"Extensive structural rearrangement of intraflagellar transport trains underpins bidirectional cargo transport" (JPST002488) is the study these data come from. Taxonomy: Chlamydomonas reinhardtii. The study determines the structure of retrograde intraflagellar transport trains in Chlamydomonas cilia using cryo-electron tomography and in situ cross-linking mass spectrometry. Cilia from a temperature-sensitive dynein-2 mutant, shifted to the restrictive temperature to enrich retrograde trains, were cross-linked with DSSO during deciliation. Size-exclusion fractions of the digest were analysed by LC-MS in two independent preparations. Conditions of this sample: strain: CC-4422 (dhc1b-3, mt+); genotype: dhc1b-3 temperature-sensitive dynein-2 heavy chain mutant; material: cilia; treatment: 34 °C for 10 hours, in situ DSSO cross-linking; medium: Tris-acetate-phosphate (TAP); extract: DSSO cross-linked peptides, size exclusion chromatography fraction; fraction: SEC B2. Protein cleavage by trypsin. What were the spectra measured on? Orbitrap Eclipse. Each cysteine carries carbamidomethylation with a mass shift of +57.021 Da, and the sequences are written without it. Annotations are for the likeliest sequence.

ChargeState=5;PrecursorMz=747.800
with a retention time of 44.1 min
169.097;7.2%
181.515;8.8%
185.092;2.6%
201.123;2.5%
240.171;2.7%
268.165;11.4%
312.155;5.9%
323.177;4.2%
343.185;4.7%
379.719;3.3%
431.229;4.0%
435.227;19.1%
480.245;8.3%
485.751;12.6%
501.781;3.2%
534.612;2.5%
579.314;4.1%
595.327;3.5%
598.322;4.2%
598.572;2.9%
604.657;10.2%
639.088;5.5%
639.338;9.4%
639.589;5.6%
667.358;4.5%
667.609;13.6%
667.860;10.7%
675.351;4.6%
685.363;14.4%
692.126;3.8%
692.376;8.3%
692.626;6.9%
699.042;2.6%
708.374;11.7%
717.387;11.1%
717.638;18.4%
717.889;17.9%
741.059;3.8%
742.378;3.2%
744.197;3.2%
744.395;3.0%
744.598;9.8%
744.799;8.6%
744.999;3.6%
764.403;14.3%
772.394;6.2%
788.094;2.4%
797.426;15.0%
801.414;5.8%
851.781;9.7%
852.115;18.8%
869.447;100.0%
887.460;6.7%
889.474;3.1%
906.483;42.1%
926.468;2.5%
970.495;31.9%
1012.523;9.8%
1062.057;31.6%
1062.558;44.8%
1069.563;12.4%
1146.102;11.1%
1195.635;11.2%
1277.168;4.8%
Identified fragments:
685.363	y6
343.185	y6^2
772.394	y7 +S
869.447	y8 +P
435.227	y8^2
970.495	y9 +T
485.751	y9^2
1069.563	y10 +V
323.177	b6^2
379.719	b7^2 +L
889.474	b8 +M
501.781	b9^2 +L
801.414	b14^2
534.612	b14^3
906.483	b16^2 +PI
604.657	b16^3
1012.523	b18^2 +PD
675.351	b18^3
1062.057	b19^2 +V
708.374	b19^3
1146.102	b21^2 +PA
764.403	b21^3
1195.635	b22^2 +V
797.426	b22^3
1277.168	b23^2 +Y
851.781	b23^3
667.358	y6-H2O
744.197	prec-H2O^5
744.395	prec-NH3^5
169.097	int PA
185.092	int PS
201.123	int VT
268.165	int VPA
312.155	int PDV
431.229	int PAVY
480.245	int PDVPA
579.314	int PDVPAV
744.598	prec-NH3^5 isotope
744.799	prec-NH3^5 2nd isotope
744.999	prec-NH3^5 3rd isotope
852.115	b23^3 isotope
1062.558	b19^2 isotope
Proposed peptides:
1. HGVTLHLMLEADRQPIPDVPAVYLVTPSPANVER, 90%
Mods: none; Formula: C167H268N46O49S; Monoisotopic mass: 3733.9614 Da; Bond coverage: 16 of 33; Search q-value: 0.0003; Protein's organism: Chlamydomonas reinhardtii; Residues the ladder does not order: H1-H6, E10-Q14, P15-I16, P17-D18, P20-A21, P29-R34